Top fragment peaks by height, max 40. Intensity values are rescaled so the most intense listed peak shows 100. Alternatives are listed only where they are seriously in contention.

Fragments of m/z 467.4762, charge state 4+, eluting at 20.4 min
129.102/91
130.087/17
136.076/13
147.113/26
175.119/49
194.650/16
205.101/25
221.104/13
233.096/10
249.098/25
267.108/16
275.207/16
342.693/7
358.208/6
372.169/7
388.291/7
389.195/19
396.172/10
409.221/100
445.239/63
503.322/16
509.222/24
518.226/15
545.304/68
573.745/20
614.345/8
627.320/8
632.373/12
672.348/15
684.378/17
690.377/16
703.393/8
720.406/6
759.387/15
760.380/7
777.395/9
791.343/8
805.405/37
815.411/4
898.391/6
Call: EHQEREPEEAEDIKK
ID confidence: confident
Modifications: none; Mass error: +0.1 ppm; Explained intensity: 40%
Annotation:
y1-H2O+: 129.10
y1-NH3+: 130.09
y1+: 147.11
y3++: 194.65
b2-H2O+: 249.10
b2+: 267.11
y2+: 275.21
y3+: 388.29
b6-H2O++: 396.17
y4+: 503.32
b8-H2O++: 509.22
b8++: 518.23
b9-H2O++: 573.75
y5-H2O+: 614.35
y11++: 672.35
y6+: 703.39
b6-H2O+: 791.34
y7-NH3+: 815.41

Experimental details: The sample was prepared from Mus musculus. The sample: material: nuclear extract; extract: GFP-trap immunoprecipitate. Protein digestion was performed with trypsin. The spectra come from Q Exactive HF-X, and fragmentation was by HCD.